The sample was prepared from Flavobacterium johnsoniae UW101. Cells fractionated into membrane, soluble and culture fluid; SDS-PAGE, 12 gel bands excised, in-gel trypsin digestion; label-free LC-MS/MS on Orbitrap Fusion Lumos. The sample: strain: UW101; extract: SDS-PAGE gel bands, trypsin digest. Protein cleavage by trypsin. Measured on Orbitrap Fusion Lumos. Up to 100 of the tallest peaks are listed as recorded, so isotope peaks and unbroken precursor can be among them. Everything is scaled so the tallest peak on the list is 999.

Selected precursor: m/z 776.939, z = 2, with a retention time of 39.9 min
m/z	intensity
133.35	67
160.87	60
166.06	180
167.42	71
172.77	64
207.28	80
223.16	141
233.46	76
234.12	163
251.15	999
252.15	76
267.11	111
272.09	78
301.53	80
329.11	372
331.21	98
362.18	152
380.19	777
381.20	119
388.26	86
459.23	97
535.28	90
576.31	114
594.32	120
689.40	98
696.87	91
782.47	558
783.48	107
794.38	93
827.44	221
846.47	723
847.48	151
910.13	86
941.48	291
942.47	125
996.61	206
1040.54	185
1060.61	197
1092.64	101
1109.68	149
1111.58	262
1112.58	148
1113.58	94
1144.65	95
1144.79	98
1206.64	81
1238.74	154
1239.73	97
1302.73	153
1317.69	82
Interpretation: LHEITIPTLM[Oxidation]IGAK 99%
Monoisotopic mass: 1551.8695 Da
Backbone bonds with an ion: 6 of 13
Protein: Proline iminopeptidase (fpaP, A5FIF5)
Protein's organism: Flavobacterium johnsoniae
Neutral mass: 1551.863 Da
Fragment annotation: y4+ (388.26), y8+ (846.47), y10+ +TI (1060.61), y12+ +EI (1302.73), b2+ +LH (251.15), b3+ +E (380.19), b5+ +IT (594.32), y8-CH4SO+ (782.47), y10-CH4SO+ (996.61), y12-CH4SO+ (1238.74), b3-H2O+ (362.18), b5-H2O+ (576.31), b6-H2O+ (689.40), a2+ (223.16), int. HE (267.11), int. PTLM[Oxidation] (459.23), b2+ M+1 (252.15), b3+ M+1 (381.20), y8-CH4SO+ M+1 (783.48), y8+ M+1 (847.48), y12-CH4SO+ M+1 (1239.73)